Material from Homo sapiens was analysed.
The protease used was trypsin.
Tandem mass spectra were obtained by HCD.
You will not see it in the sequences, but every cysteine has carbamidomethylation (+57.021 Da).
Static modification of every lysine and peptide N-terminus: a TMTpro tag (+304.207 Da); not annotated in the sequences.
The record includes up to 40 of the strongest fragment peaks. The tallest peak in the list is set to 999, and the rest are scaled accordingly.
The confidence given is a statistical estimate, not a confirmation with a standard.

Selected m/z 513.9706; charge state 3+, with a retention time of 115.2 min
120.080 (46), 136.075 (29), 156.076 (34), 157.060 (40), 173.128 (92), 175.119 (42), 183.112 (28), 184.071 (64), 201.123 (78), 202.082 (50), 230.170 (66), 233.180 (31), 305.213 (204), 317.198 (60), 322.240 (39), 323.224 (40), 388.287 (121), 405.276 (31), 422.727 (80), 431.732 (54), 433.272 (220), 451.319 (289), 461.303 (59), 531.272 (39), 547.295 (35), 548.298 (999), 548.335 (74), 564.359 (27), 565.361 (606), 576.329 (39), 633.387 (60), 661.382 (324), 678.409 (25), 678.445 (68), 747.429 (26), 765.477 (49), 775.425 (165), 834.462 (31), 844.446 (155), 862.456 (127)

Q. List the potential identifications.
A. QDINSLNK [0.99]

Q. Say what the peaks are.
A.
mz,ion
173.128,SL-28 internal
183.112,SL-18 internal
184.071,NS-18 internal
201.123,SL internal
202.082,NS internal
305.213,tag ion
405.276,a1
433.272,b1
451.319,y1
531.272,b2-17
548.298,b2
548.335,y2-17
565.361,y2
633.387,a3
661.382,b3
678.445,y3
747.429,a4
765.477,y4
775.425,b4
834.462,a5
844.446,b5-18
862.456,b5

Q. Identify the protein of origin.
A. Syntaxin-5 (STX5, Q13190), residues 141 to 148.

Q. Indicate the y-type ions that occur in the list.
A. y1, y2, y3 and y4.

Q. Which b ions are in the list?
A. b1, b2, b3, b4 and b5.